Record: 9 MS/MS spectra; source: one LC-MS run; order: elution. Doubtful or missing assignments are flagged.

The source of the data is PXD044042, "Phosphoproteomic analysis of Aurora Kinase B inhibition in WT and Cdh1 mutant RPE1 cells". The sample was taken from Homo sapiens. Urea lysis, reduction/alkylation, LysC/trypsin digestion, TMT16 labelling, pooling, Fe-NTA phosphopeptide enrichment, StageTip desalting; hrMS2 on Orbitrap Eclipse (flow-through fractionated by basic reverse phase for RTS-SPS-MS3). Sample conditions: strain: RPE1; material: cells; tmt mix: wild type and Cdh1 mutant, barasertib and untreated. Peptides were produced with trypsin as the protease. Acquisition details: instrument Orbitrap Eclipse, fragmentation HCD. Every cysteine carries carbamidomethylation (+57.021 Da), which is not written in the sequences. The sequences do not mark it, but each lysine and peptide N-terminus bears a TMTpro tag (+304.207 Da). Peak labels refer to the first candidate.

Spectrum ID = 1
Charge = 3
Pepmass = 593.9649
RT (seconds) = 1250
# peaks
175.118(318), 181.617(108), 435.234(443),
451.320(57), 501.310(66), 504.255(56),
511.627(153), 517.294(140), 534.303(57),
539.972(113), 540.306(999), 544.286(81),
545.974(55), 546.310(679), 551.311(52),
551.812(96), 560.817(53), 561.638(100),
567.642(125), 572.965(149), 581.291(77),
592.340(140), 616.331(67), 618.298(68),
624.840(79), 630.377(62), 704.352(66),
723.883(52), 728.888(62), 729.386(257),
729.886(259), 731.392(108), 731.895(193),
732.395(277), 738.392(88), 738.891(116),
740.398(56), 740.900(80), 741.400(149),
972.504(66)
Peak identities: 175.118 y1 +R, 435.234 y3 +PY, 581.291 b2 +M[+15.9949]E, 504.255 y4-H3PO4, 618.298 y5-H3PO4, 551.311 y9-H3PO4++, 517.294 b2-CH4SO, 630.377 b3-CH4SO
Candidate peptides:
#1 M[+15.9949]EITIRNS[+79.9663]PYR (0.95)

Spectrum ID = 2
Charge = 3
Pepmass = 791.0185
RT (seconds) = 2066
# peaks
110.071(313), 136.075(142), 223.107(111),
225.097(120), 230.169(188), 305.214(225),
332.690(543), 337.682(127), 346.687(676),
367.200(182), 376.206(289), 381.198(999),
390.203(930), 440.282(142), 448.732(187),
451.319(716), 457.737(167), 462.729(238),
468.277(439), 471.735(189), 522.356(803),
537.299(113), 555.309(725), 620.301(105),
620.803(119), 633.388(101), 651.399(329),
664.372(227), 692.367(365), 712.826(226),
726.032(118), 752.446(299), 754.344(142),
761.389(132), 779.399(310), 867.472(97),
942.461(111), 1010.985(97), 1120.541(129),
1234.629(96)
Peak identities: 451.319 y1 +K, 522.356 y2 +A, 651.399 y3 +E, 752.446 y4 +T, 867.472 y5 +D, 468.277 b1 +Y, 555.309 b2 +S, 692.367 b3 +H, 346.687 b3++, 779.399 b4 +S, 390.203 b4++, 942.461 b5 +Y, 471.735 b5++, 633.388 y3-H2O, 537.299 b2-H2O, 337.682 b3-H2O++, 761.389 b4-H2O, 381.198 b4-H2O++, 462.729 b5-H2O++, 620.301 b8-H3PO4++, 440.282 a1, 664.372 a3, 225.097 internal SH, 110.071 imm. H, 136.075 imm. Y, 305.214 whole tag, 620.803 b8-H3PO4++ isotope
Candidate peptides:
#1 YSHSYLS[+79.9663]DS[+79.9663]DTEAK (0.99)

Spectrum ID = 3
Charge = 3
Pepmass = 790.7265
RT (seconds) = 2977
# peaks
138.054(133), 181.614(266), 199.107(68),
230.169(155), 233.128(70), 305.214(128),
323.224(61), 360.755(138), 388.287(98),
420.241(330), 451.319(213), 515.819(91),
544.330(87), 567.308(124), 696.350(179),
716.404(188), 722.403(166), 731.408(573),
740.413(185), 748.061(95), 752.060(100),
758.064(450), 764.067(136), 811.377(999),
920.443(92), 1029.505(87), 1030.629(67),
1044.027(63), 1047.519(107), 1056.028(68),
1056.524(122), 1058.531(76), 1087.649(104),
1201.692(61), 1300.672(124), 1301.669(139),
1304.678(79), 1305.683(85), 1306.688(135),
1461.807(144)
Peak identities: 451.319 y1 +K, 360.755 y3++ +LR, 420.241 b1 +D, 567.308 b2 +F, 696.350 b3 +E, 811.377 b4 +D, 1030.629 y7-H3PO4, 515.819 y7-H3PO4++, 1087.649 y8-H3PO4, 544.330 y8-H3PO4++, 1201.692 y9-H3PO4, 1461.807 y11-H3PO4, 731.408 y11-H3PO4++, 758.064 precursor-H3PO4+++, 305.214 whole tag
Candidate peptides:
#1 DFEDPYNGPGSS[+79.9663]LRK (0.65)
#2 DFEDPYNGPGS[+79.9663]SLRK (0.30)
Localization is not certain.

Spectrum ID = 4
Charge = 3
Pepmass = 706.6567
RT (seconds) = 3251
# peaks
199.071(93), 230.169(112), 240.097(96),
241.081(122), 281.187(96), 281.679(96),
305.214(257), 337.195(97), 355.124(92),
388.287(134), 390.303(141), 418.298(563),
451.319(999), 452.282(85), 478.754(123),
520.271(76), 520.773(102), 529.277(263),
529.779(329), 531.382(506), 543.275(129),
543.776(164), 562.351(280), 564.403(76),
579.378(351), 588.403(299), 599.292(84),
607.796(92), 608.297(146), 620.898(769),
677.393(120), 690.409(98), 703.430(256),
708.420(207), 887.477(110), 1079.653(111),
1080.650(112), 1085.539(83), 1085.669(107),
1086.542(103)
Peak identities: 451.319 y1 +K, 579.378 y2 +Q, 708.420 y3 +E, 418.298 b1 +L, 531.382 b2 +L, 588.403 b3 +G, 703.430 b4 +D, 562.351 y2-NH3, 281.679 y2-NH3++, 690.409 y3-H2O, 887.477 b6-H3PO4, 390.303 a1, 305.214 whole tag
Candidate peptides:
#1 LLGDS[+79.9663]DS[+79.9663]EEEQK (0.99)

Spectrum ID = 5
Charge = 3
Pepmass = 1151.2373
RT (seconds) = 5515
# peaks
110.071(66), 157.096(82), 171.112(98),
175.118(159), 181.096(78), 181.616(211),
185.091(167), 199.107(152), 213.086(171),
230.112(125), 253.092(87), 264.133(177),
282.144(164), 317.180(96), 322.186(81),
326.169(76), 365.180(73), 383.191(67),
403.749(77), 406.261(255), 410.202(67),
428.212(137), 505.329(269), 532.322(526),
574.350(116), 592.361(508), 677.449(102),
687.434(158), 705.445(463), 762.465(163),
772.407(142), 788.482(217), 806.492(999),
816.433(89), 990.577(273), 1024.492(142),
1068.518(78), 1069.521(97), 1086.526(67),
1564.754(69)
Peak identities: 175.118 y1 +R, 322.186 y2 +F, 532.322 y4 +PL, 406.261 b1 +T, 505.329 b2 +V, 592.361 b3 +S, 705.445 b4 +L, 806.492 b5 +T, 990.577 b7 +PS, 816.433 y7-H3PO4, 1068.518 y9-H3PO4, 574.350 b3-H2O, 687.434 b4-H2O, 788.482 b5-H2O, 677.449 a4, 157.096 internal PS-CO, 171.112 internal TP-CO, 181.096 internal TP-H2O, 185.091 internal PS, 199.107 internal TP, 213.086 internal PD, 230.112 internal TQ, 253.092 internal DH, 264.133 internal PSP-H2O, 282.144 internal PSP, 326.169 internal PDL, 383.191 internal TPSP, 428.212 internal PTTQ, 110.071 imm. H, 1069.521 y9-H3PO4 isotope
Candidate peptides:
#1 TVSLTPSPTTQVETPDLVDHDNTS[+79.9663]PLFR (0.75)
#2 TVSLTPSPTTQVETPDLVDHDNT[+79.9663]SPLFR (0.05)
Localization is not certain.

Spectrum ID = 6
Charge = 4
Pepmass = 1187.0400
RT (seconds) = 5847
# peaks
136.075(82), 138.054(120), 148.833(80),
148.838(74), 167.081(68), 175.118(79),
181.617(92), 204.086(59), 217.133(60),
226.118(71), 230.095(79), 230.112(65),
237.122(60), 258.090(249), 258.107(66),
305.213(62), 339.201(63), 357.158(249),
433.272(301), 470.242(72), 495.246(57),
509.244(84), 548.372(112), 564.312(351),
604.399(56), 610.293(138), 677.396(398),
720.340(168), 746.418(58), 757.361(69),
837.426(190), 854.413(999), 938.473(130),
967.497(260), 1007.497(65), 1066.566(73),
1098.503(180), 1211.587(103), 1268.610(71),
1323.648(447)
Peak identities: 175.118 y1 +R, 509.244 y4 +YNG, 610.293 y5 +T, 757.361 y6 +F, 854.413 y7 +P, 967.497 y8 +L, 1066.566 y9 +V, 1323.648 y11 +PC, 433.272 b1 +Q, 564.312 b2 +M, 677.396 b3 +L, 837.426 b4 +C, 938.473 b5 +T, 1098.503 b6 +C, 1211.587 b7 +L, 1268.610 b8 +G, 230.095 internal PC-CO, 230.112 internal TQ, 258.090 internal PC, 258.107 internal QE, 357.158 internal PCV, 470.242 internal PCVL, 136.075 imm. Y, 305.213 whole tag
Candidate peptides:
#1 QMLCTCLGNGVSCQETAVTQTYGGNSNGEPCVLPFTYNGR (0.90)

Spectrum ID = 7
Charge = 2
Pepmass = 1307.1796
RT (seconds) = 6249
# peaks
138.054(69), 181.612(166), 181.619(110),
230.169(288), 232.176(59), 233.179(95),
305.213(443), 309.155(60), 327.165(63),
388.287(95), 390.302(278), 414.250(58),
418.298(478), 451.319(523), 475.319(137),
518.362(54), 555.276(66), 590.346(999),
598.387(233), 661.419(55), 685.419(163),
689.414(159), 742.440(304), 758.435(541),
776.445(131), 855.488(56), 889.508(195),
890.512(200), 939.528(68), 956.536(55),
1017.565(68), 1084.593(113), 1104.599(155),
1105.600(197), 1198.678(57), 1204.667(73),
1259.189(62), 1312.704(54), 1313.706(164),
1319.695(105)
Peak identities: 451.319 y1 +K, 598.387 y2 +F, 685.419 y3 +S, 742.440 y4 +G, 889.508 y5 +F, 1017.565 y6 +Q, 1104.599 y7 +S, 418.298 b1 +L, 475.319 b2 +G, 590.346 b3 +D, 689.414 b4 +V, 776.445 b5 +S, 758.435 b5-H2O, 855.488 b6-H2O, 956.536 b7-H3PO4, 1084.593 b8-H3PO4, 1312.704 b10-H3PO4, 390.302 a1, 661.419 a4, 305.213 whole tag, 890.512 y5 isotope, 1105.600 y7 isotope
Candidate peptides:
#1 LGDVSPT[+79.9663]QIDVSQFGSFK (0.80)
#2 LGDVS[+79.9663]PTQIDVSQFGSFK (0.15)
Localization is not certain.

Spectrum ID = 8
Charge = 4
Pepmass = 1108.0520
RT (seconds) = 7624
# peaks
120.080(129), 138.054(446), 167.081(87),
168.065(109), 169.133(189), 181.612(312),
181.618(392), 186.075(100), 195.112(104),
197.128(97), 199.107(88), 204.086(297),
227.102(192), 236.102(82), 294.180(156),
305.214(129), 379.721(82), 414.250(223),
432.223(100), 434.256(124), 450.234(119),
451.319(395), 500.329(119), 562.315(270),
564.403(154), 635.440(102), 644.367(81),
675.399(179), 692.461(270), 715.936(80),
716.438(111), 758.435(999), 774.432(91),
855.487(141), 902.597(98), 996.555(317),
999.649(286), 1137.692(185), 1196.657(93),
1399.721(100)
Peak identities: 451.319 y1 +K, 564.403 y2 +L, 635.440 y3 +A, 692.461 y4 +G, 902.597 y6 +PL, 999.649 y7 +P, 500.329 y7++, 434.256 b1 +E, 562.315 b3 +GA, 675.399 b4 +L, 758.435 b5-H3PO4, 855.487 b6-H3PO4, 1196.657 b9-H3PO4, 169.133 internal PV-CO, 195.112 internal PP, 197.128 internal PV, 294.180 internal PPV, 120.080 imm. F, 305.214 whole tag
Candidate peptides:
#1 EGALT[+79.9663]PPPFPSSFELAQENGPGM[+15.9949]QPPVSS[+79.9663]PPLGALK (0.60)
#2 EGALT[+79.9663]PPPFPSSFELAQENGPGM[+15.9949]QPPVS[+79.9663]SPPLGALK (0.20)
#3 EGALT[+79.9663]PPPFPS[+79.9663]SFELAQENGPGM[+15.9949]QPPVSSPPLGALK (0.05)
#4 EGALT[+79.9663]PPPFPSS[+79.9663]FELAQENGPGM[+15.9949]QPPVSSPPLGALK (0.05)
Localization is not certain.

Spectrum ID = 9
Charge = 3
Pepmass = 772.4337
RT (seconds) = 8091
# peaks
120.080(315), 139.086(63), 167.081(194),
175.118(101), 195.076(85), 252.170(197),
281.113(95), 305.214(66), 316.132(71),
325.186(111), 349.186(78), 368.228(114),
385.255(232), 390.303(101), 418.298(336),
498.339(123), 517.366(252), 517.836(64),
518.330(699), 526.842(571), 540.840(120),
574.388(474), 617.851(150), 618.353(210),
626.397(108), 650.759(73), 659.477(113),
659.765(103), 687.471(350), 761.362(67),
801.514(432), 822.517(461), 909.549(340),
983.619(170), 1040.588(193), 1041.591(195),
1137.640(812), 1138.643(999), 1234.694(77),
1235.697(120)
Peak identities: 175.118 y1 +R, 385.255 y3 +PL, 498.339 y4 +L, 626.397 y5 +Q, 822.517 y7 +PV, 909.549 y8 +S, 1040.588 y9 +M, 1137.640 y10 +P, 1234.694 y11 +P, 617.851 y11++, 418.298 b1 +L, 517.366 b2 +V, 574.388 b3 +G, 687.471 b4 +L, 801.514 b5 +N, 368.228 y3-NH3, 983.619 b7-H3PO4, 390.303 a1, 659.477 a4, 316.132 internal PMS, 325.186 internal PVQ, 305.214 whole tag, 618.353 y11++ isotope, 1041.591 y9 isotope, 1138.643 y10 isotope
Candidate peptides:
#1 LVGLNLS[+79.9663]PPMSPVQLPLR (0.99)